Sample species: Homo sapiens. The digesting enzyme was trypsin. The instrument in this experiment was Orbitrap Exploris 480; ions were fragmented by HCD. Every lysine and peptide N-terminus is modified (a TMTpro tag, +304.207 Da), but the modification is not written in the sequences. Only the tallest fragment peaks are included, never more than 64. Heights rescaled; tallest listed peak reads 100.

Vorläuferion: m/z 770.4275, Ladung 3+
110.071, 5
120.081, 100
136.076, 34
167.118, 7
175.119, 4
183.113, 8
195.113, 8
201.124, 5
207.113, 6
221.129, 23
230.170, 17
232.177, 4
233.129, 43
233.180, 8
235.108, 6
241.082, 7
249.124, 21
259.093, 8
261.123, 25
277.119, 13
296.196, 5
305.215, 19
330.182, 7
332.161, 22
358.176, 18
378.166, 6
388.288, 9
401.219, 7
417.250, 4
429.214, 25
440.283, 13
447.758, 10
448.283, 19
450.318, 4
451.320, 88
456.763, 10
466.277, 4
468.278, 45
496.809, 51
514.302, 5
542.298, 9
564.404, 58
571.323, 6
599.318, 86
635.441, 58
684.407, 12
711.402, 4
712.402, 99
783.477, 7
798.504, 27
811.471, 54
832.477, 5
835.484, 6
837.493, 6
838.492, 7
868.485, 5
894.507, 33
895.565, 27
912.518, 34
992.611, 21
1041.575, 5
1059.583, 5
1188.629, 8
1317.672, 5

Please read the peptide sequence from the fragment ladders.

Precursor (3+) at m/z 770.4275: neutral mass 2308.261 Da.

From the C-terminus, the y series, with water plus one proton (19.018) as its origin:
y1 451.320: +432.302 = K(+304.21)
y2 564.404: +113.084 = L/I
y3 635.441: +71.037 = A
y4 798.504: +163.063 = Y
y5 895.565: +97.061 = P
y6 992.611: +97.046 = P
From: last y ion; to: whole peptide (MH+); difference: 1316.66 = residues not identified by this step

b ions in order from the N-terminus, measured from a proton (1.007):
b1 468.278: +467.271 = Y with the terminal +304.21
b2 599.318: +131.040 = M
b3 712.402: +113.084 = L/I
b4 811.471: +99.069 = V
b5 912.518: +101.047 = T
b6 1059.583: +147.065 = F
b7 1188.629: +129.046 = E
b8 1317.672: +129.043 = E

The match is YMLVTFEEPPYAIK (calculated mass 2308.267 Da). Caveat: nothing in these steps tells L from I.

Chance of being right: 99%
Matched peaks:
- 451.320: y1
- 564.404: y2
- 635.441: y3
- 798.504: y4
- 895.565: y5
- 448.283: y5^2+
- 992.611: y6
- 496.809: y6^2+
- 468.278: b1
- 599.318: b2
- 712.402: b3
- 811.471: b4
- 912.518: b5
- 1059.583: b6
- 1188.629: b7
- 1317.672: b8
- 894.507: b5-18
- 1041.575: b6-18
- 440.283: a1
- 571.323: a2
- 684.407: a3
- 783.477: a4
- 167.118: int. PP-28
- 183.113: int. VT-18
- 195.113: int. PP
- 201.124: int. VT
- 207.113: int. YA-28
- 221.129: int. TF-28
- 233.129: int. PY-28
- 235.108: int. YA
- 241.082: int. EE-18
- 249.124: int. TF
- 259.093: int. EE
- 261.123: int. PY
- 277.119: int. FE
- 332.161: int. PYA
- 358.176: int. PPY
- 378.166: int. TFE
- 429.214: int. PPYA
- 542.298: int. PPYAI
- 120.081: immonium F
- 136.076: immonium Y
- 305.215: cleaved tag